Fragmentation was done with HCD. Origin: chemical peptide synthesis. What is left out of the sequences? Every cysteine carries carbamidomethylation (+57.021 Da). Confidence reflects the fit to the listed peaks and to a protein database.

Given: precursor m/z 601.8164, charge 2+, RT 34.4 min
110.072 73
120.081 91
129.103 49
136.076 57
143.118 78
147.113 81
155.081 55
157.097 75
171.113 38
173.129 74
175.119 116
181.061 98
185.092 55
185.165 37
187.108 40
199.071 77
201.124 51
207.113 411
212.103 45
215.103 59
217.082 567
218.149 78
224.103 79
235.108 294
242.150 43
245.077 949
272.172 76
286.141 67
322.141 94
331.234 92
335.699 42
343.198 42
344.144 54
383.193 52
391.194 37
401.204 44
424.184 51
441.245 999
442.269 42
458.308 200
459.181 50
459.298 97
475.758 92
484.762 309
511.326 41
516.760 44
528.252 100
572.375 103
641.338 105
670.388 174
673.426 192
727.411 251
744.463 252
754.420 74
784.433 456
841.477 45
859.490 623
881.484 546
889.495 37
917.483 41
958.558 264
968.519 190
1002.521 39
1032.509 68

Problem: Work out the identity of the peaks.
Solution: 129.103 (y1-18), 147.113 (y1), 201.124 (y2-17), 217.082 (a2), 218.149 (y2), 245.077 (b2), 286.141 (internal-VDA), 331.234 (y3), 343.198 (internal-TLQ), 344.144 (b3), 401.204 (internal-DATL), 442.269 (y4-17), 459.298 (y4), 572.375 (y5), 673.426 (y6), 744.463 (y7), 841.477 (y8-18), 859.490 (y8), 958.558 (y9)

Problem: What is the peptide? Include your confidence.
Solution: DEVDATLQIAK
Reliability: secure
Competing matches: none in contention

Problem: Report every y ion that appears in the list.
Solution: y1, y2, y3, y4, y5, y6, y7, y8 and y9.

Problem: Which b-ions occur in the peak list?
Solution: b2 and b3.